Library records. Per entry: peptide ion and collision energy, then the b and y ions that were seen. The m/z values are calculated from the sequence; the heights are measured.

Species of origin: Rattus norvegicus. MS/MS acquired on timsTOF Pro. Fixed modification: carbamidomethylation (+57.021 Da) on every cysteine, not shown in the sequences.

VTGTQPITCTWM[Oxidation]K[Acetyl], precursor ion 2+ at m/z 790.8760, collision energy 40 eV
336.159 1.000 = y2
697.388 0.965 = b7
359.193 0.861 = b4
487.251 0.826 = b5
522.238 0.817 = y3
1245.593 0.817 = b11
584.304 0.565 = b6
884.364 0.565 = y6
798.436 0.513 = b8
958.466 0.443 = b9
1094.501 0.443 = y8
623.286 0.383 = y4
783.316 0.383 = y5
997.448 0.174 = y7

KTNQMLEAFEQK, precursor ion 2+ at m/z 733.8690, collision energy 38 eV
551.282 1.000 = y4
845.419 0.938 = b7
603.292 0.889 = b5
995.487 0.629 = y8
864.446 0.556 = y7
1063.524 0.284 = b9
751.362 0.123 = y6

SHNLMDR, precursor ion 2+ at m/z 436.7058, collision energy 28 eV
648.313 1.000 = y5
698.293 0.356 = b6
534.270 0.316 = y4
290.146 0.311 = y2
225.098 0.184 = b2
421.186 0.157 = y3
339.141 0.131 = b3
785.372 0.129 = y6

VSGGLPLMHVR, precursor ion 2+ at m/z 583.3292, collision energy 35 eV
752.424 1.000 = y6
414.235 0.896 = b5
301.151 0.821 = b4
274.187 0.604 = y2
655.371 0.567 = y5
979.551 0.537 = y9
1066.583 0.478 = y10
542.287 0.455 = y4
865.508 0.418 = y7
411.246 0.343 = y3
922.529 0.299 = y8
624.372 0.216 = b7
892.471 0.172 = b9

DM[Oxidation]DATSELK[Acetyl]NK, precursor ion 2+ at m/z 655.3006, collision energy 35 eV
861.468 1.000 = y7
760.420 0.940 = y6
449.134 0.875 = b4
431.261 0.645 = y3
378.097 0.575 = b3
550.181 0.510 = b5
261.156 0.425 = y2
263.070 0.425 = b2
1047.532 0.415 = y9
879.340 0.400 = b8
544.345 0.345 = y4
673.388 0.235 = y5
637.213 0.175 = b6
932.505 0.160 = y8
1049.446 0.135 = b9